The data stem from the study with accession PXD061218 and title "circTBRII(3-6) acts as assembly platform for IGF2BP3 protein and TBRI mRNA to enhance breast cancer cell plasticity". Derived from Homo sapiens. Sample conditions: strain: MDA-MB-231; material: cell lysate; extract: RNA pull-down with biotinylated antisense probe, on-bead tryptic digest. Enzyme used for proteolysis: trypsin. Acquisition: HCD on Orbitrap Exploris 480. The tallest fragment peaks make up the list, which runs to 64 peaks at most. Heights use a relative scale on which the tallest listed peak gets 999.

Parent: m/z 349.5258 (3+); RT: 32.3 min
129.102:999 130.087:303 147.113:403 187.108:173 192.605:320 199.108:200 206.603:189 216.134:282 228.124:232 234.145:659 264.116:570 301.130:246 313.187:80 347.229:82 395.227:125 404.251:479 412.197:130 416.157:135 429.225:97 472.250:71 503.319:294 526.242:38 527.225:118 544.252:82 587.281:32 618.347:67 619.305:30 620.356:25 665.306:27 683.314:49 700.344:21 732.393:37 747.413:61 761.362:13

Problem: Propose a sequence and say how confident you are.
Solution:
1) KYHN(+0.98)VGLSK - 99%

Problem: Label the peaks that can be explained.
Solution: 147.113 = y1+ | 234.145 = y2+ | 347.229 = y3+ | 404.251 = y4+ | 503.319 = y5+ | 618.347 = y6+ | 429.225 = b3+ | 544.252 = b4+ | 700.344 = b6+ | 129.102 = y1-H2O+ | 130.087 = y1-NH3+ | 216.134 = y2-H2O+ | 412.197 = b3-NH3+ | 206.603 = b3-NH3++ | 526.242 = b4-H2O+ | 527.225 = b4-NH3+ | 264.116 = b4-NH3++ | 683.314 = b6-NH3+ | 301.130 = int(YH) | 416.157 = int(YHN(+0.98))

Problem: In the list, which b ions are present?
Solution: b3, b4 and b6.